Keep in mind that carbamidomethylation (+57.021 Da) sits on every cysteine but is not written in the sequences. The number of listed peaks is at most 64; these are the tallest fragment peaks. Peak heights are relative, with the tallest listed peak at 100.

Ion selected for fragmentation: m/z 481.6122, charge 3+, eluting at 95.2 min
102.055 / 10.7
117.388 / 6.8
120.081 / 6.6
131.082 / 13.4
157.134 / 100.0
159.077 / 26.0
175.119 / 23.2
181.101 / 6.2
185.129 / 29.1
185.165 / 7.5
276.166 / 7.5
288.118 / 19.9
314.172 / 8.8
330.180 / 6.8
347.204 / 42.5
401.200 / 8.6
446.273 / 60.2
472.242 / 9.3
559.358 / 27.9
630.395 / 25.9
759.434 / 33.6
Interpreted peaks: y(1) at 175.119 | y(2) at 276.166 | y(3) at 347.204 | y(4) at 446.273 | y(5) at 559.358 | y(6) at 630.395 | y(7) at 759.434 | b(2) at 185.129 | b(5) at 472.242 | y(3)-NH3 at 330.180 | a(2) at 157.134 | int SA-CO at 131.082 | int SA at 159.077 | int SAE at 288.118 | int AEL at 314.172 | int ISAE at 401.200 | immonium E at 102.055
Potential peptides:
* AISAELVEAIVATR (0.99)
Chemical formula: C63H111N17O21
Calculated monoisotopic mass: 1441.8140 Da
Mass error: +0.5 ppm
Share of listed intensity explained: 94%
Observed mass: 1441.815 Da

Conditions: Taxon: Microbacterium sp. Sample details: strain: HG3. The digesting enzyme was trypsin. The measurements were made on Q Exactive HF.